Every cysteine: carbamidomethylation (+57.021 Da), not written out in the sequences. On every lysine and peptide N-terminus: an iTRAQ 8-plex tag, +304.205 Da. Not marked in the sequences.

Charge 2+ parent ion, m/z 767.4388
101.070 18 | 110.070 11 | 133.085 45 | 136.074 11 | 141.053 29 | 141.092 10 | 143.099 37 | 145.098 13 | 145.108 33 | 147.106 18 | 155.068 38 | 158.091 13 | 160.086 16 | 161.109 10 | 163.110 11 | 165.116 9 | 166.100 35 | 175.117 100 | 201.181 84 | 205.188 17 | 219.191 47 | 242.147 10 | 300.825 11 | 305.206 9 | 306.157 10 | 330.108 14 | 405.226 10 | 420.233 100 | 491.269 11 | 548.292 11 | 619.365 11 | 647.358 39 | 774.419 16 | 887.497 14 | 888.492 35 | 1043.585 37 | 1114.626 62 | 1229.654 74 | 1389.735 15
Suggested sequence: DAGVIAGLQVMR
Assignment confidence: 99%
PTMs: only the fixed ones | Elemental formula: C59[13C]7H116N19[15N]O19S | Precursor mass error: -1.4 ppm | Explained intensity: 46% | Bonds covered: 9 of 11 | Source protein: Endoplasmic reticulum chaperone BiP (Hsc70-3, P29844) | Position in protein: 186-197 | Organism: Drosophila melanogaster
Assigned peaks: 101.070 [Q immonium] | 158.091 [y1-NH3] | 175.117 [y1] | 242.147 [internal LQ] | 305.206 [cleaved tag] | 306.157 [y2] | 405.226 [y3] | 420.233 [b1] | 491.269 [b2] | 548.292 [b3] | 619.365 [a4] | 647.358 [b4] | 774.419 [y7] | 887.497 [y8] | 888.492 [b7] | 1043.585 [y10] | 1114.626 [y11]

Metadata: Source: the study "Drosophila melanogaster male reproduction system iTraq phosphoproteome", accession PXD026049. Taxon: Drosophila melanogaster. The study asks how Wolbachia (wMel) infection changes the phosphoproteome of the male reproductive system of Drosophila melanogaster, in relation to spermatogenesis. Male reproductive systems from Wolbachia-infected flies and uninfected (Wolbachia-free) flies were compared in three biological replicates each using iTRAQ labelling and phosphopeptide enrichment. Sample details: material: male reproductive system (testis, accessory gland, ejaculatory duct, ejaculatory bulb); extract: TiO2 phosphopeptide enrichment; mixed conditions: Wolbachia wMel-infected and uninfected males, 3 replicates each. Protein cleavage by trypsin. Peptides were fragmented with HCD and the spectra were recorded on Q Exactive HF.